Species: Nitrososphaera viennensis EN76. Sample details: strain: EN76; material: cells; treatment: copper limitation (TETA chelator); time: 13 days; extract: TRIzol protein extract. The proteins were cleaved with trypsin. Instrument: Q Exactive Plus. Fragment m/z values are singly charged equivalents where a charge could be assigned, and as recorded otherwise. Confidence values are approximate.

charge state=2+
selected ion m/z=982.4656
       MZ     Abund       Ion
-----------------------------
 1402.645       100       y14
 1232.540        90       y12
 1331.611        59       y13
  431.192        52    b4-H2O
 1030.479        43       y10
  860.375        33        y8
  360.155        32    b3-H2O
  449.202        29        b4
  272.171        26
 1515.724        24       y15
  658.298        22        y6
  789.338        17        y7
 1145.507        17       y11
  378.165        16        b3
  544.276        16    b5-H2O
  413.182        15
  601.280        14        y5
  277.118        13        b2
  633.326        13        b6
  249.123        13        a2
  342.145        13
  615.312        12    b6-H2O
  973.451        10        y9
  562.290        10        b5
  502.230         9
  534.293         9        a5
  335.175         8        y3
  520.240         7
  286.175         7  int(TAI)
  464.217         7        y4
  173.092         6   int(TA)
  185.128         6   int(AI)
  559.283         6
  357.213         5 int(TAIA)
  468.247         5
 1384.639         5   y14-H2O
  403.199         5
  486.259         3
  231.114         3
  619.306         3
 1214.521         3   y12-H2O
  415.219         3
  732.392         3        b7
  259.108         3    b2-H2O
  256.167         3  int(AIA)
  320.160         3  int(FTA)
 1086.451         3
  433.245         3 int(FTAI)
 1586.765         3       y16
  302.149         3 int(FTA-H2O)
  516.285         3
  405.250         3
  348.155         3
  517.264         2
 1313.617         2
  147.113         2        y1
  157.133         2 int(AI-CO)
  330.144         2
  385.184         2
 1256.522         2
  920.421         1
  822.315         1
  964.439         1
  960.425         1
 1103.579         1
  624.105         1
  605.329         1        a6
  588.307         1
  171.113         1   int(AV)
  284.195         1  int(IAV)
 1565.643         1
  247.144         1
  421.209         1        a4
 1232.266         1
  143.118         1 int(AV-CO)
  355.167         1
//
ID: EFTAIAVSDGIAMGHEGMK - firm, 99%
Modifications: none; Formula: C84H134N22O28S2; Mass error: -0.7 ppm; Share of listed intensity explained: 85%; Backbone bonds with an ion: 16 of 18; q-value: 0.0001; Precursor neutral mass: 1962.917 Da